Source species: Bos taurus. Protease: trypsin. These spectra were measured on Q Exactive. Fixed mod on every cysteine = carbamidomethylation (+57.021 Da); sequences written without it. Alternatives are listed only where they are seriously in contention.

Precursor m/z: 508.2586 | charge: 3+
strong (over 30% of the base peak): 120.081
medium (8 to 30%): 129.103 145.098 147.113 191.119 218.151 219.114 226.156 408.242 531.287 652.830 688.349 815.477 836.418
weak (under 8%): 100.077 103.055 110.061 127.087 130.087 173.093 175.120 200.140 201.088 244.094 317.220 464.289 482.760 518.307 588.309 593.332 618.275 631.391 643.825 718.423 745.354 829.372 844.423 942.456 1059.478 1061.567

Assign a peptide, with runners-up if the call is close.
FAENPKGADEFVAK
ID confidence: very high, 99%

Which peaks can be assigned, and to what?
| m/z | ion |
|---|---|
| 120.081 | imm(F) |
| 129.103 | y_1-18 |
| 130.087 | y_1-17 |
| 147.113 | y_1 |
| 173.093 | int AE-28 |
| 191.119 | a_2 |
| 200.140 | y_2-18 |
| 201.088 | int AE |
| 218.151 | y_2 |
| 219.114 | b_2 |
| 226.156 | int PK |
| 244.094 | int EN |
| 317.220 | y_3 |
| 464.289 | y_4 |
| 482.760 | y_9^2 |
| 531.287 | y_10^2 |
| 588.309 | y_11^2 |
| 593.332 | y_5 |
| 643.825 | y_12-18^2 |
| 652.830 | y_12^2 |
| 688.349 | y_13^2 |
| 836.418 | y_8 |
| 1059.478 | b_10 |
| 1061.567 | y_10 |

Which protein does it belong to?
Hydroxyacyl-coenzyme A dehydrogenase, mitochondrial (HADH, F1N338), residues 82 to 95.

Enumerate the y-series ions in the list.
y1, y2, y3, y4, y5, y8, y9, y10, y11, y12 and y13.